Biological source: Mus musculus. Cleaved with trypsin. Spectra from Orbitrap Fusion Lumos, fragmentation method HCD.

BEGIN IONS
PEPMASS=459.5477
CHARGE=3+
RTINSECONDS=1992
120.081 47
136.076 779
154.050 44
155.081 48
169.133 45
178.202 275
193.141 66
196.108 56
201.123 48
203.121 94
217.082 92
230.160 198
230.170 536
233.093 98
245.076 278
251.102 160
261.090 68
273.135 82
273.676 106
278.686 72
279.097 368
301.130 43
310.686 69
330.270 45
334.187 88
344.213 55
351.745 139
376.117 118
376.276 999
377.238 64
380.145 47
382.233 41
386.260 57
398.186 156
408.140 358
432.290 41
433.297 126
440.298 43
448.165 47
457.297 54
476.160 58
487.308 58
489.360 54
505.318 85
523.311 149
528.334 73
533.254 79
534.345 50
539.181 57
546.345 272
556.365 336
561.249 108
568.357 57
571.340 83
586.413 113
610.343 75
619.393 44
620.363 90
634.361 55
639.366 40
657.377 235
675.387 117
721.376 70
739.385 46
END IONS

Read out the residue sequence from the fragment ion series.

For precursor m/z 459.5477 and charge 3+: neutral mass 1375.621 Da.

y ladder, starting at 19.018 for water plus a proton, read from the C-terminus:
y1 376.276: +357.258 = K(+229.16)
y2 523.311: +147.035 = M(+15.99)
y3 610.343: +87.032 = S
y4 739.385: +129.042 = E
Gap between the last y ion and the whole peptide (MH+): 637.24 = a gap of unknown composition

We read the b series from the N-terminus, starting from a proton (1.007):
b2 279.097: +278.090 = a gap that fits D + Y, or F + M, or M + M(+15.99) (order open)
b3 408.140: +129.043 = E
b4 539.181: +131.041 = M

The complement of y 739.385 lies 99.07 from b 539.181: V

Together the steps give <gap 278.090>EMVESM[Oxidation]K[TMT6plex], with each open stretch written as its mass.

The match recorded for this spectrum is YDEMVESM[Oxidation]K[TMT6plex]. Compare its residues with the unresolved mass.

The gap of 278.090 is YD, calculated 278.090.
Its calculated mass is 1375.620 Da, and the precursor gives 1375.621.

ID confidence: 0.99
Explained peaks: 376.28 is y1, 136.08 is imm(Y), 230.17 is whole tag, 279.10 is b2, 408.14 is b3, 546.35 is y3-CH4SO, 251.10 is a2, 523.31 is y2, 376.12 is DEM internal, 675.39 is y4-CH4SO, 610.34 is y3, 721.38 is y4-H2O, 261.09 is b2-H2O, 539.18 is b4, 380.15 is a3, 739.39 is y4